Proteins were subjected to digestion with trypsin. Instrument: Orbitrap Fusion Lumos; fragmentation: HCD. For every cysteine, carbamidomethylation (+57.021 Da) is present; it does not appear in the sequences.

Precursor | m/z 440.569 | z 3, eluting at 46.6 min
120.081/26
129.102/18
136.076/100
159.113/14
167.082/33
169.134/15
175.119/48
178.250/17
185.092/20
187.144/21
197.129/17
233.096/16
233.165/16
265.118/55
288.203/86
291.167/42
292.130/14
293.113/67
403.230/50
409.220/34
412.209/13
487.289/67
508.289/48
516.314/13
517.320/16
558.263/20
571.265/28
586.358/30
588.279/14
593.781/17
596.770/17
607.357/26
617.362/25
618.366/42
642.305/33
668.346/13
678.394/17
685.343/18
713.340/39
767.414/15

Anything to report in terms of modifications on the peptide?
No reportable modification.

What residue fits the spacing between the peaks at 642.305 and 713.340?
The gap comes to 71.035. The residue that fits is alanine (A), residue mass 71.037.

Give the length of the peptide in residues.
The peptide is 12 residues long.

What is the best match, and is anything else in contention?
* RGPEMAAVVFSR	99%

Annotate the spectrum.
175.119 = y1, 409.220 = y3, 508.289 = y4, 607.357 = y5, 678.394 = y6, 571.265 = b5, 642.305 = b6, 713.340 = b7, 685.343 = a7, 120.081 = immonium F

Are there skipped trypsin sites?
1, located after R1.